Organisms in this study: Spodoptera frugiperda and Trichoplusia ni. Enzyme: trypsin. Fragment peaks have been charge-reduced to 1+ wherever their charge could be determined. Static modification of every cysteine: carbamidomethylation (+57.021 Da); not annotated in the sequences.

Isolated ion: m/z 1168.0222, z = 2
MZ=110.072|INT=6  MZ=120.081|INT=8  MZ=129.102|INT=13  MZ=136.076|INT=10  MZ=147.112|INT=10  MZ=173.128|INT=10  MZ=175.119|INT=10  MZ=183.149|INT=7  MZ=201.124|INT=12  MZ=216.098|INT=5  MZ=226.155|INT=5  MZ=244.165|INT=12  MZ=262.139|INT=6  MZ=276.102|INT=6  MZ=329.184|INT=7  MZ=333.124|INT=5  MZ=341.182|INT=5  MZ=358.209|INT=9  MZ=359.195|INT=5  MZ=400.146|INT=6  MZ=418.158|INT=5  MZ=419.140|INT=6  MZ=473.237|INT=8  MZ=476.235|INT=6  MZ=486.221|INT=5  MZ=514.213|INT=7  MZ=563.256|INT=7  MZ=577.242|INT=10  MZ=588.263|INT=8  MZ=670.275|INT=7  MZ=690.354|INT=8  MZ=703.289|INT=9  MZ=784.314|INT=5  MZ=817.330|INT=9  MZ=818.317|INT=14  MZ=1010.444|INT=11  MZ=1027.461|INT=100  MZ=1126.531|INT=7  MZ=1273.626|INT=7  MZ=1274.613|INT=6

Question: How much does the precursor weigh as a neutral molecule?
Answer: 2334.030 Da [(m/z − 1.00728) × 2].

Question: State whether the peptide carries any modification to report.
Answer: The answer is no.

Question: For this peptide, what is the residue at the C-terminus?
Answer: Lysine [K].

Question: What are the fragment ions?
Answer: 147.112 = y1 | 244.165 = y2 | 358.209 = y3 | 473.237 = y4 | 588.263 = y5 | 703.289 = y6 | 817.330 = y7 | 1027.461 = y9 | 1126.531 = y10 | 418.158 = b4 | 129.102 = y1-18 | 226.155 = y2-18 | 341.182 = y3-17 | 1010.444 = y9-17 | 400.146 = b4-18 | 514.213 = b5-17 | 173.128 = internal SL-28 | 201.124 = internal SL | 216.098 = internal TN | 419.140 = internal SSED | 120.081 = F immonium

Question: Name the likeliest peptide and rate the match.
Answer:
1. DTNSLSSEDIFVPINDDDNPK (high)

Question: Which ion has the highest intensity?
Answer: m/z: 1027.461 | Ion: y9 | Description: the last 9 residues (PINDDDNPK), charge 1+

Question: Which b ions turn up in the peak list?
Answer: b4.

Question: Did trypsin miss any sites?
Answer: No site was missed.

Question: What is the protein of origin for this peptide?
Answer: SFRICE_029893 (SFRICE_029893, A0A2H1WSE2, Spodoptera frugiperda), residues 609 to 629; number of other genes with the same peptide: 1.